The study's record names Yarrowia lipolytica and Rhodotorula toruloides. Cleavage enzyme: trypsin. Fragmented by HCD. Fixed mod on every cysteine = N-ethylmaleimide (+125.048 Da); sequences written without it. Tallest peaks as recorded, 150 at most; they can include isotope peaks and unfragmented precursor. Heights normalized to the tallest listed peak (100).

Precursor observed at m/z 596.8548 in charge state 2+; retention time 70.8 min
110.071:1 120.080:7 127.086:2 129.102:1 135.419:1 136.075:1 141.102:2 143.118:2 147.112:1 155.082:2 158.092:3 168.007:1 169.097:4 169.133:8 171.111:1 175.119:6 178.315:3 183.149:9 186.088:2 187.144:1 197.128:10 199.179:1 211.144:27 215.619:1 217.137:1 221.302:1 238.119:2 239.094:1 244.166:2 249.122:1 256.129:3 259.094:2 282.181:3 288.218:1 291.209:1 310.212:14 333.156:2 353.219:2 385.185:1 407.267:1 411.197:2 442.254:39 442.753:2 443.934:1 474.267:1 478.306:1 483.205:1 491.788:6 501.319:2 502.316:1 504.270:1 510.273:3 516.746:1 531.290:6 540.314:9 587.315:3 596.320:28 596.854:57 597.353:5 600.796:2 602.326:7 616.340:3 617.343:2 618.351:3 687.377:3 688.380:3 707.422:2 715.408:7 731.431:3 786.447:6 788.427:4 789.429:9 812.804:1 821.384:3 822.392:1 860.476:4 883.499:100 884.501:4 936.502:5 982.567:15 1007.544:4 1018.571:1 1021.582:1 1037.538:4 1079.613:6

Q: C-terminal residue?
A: R (arginine).

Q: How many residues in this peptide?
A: The peptide has 12 residues.

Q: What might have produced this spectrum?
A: IPVPALAGALDR - very high, 99%

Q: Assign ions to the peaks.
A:
mz,ion
141.102,int(PA-CO)
158.092,y1-NH3
169.097,int(PA)
169.133,int(PV-CO)
175.119,y1
183.149,a2
197.128,int(PV)
211.144,b2
282.181,int(PAL)
310.212,b3
353.219,int(PALA)
407.267,b4
442.254,y9^2
442.753,y9^2+i
474.267,y4
478.306,b5
491.788,y10^2
531.290,y5
540.314,y11^2
596.854,p^2
597.353,p^2+i
602.326,y6
715.408,y7
786.447,y8
883.499,y9
884.501,y9+i
982.567,y10
1079.613,y11
Probable co-eluting peptide: GPTFTADAVVGR, 2+, precursor 595.81. Ions: b2 155.082, b3 256.129, y6 616.340, y7 687.377, y8 788.427